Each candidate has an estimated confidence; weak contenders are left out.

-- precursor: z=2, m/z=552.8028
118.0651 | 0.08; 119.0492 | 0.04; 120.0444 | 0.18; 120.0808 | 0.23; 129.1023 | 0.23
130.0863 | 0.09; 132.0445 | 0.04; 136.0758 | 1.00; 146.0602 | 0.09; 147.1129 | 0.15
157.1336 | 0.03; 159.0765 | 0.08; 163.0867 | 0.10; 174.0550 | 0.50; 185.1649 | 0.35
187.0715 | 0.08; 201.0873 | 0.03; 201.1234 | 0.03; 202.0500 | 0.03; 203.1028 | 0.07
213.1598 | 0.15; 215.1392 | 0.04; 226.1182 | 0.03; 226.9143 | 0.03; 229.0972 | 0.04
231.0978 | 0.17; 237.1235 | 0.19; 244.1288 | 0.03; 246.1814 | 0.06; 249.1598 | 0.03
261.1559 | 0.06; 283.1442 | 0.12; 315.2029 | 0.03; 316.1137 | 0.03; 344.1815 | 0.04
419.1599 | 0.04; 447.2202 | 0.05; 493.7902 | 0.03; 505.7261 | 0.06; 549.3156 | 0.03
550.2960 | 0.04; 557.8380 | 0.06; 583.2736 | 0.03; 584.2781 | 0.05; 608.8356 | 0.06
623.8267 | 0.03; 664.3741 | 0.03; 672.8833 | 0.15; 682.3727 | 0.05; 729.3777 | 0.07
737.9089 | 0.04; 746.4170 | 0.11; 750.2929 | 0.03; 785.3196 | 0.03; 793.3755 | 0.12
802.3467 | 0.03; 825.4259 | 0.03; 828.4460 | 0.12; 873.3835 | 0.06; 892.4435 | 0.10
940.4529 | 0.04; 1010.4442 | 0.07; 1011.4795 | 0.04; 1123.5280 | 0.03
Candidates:
1. LVVGDM(ox)VEVK: moderate
Assigned peaks:
- 129.10: y(1)-H2O
- 130.09: y(1)-NH3
- 147.11: y(1)
- 185.16: a(2)
- 213.16: b(2)
- 246.18: y(2)
- 729.38: y(7)-CH4SO
- 793.38: y(7)
- 828.45: y(8)-CH4SO
- 892.44: y(8)

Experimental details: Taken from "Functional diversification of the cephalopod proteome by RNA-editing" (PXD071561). The sample material stems from Doryteuthis pealeii. Enzymatic digestion was performed using trypsin. Acquisition details: instrument Orbitrap Exploris 480, fragmentation HCD.